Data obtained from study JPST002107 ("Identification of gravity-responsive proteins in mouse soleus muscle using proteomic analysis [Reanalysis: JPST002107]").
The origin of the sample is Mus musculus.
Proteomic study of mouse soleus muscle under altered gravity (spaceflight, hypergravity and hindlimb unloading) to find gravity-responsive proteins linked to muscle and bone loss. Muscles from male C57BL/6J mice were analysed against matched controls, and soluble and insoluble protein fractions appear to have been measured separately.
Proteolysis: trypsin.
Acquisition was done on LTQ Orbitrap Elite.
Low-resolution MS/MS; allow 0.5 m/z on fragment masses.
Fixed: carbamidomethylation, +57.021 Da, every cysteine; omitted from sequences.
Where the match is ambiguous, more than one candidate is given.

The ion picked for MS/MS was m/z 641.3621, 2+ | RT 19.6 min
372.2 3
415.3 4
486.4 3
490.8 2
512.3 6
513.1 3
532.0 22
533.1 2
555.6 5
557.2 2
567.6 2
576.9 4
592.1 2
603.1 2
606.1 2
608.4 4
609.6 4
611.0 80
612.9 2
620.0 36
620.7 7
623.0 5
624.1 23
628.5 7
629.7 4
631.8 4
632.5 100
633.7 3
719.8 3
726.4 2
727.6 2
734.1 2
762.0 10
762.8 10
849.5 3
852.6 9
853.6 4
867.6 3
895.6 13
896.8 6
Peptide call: EEKPAVAAAPK[+43.0058]K [45%]; EEKPAVAAAPKK[+43.0058] [40%]
The site of the modification is ambiguous.
From protein: Alpha-crystallin B chain (Cryab, P23927)
Position in protein: 164-175
Ion assignments for the first candidate: 415.3 -> y3 | 486.4 -> y4 | 628.5 -> y6 | 895.6 -> y9 | 867.6 -> b9 | 849.5 -> b9-H2O | 632.5 -> p-H2O++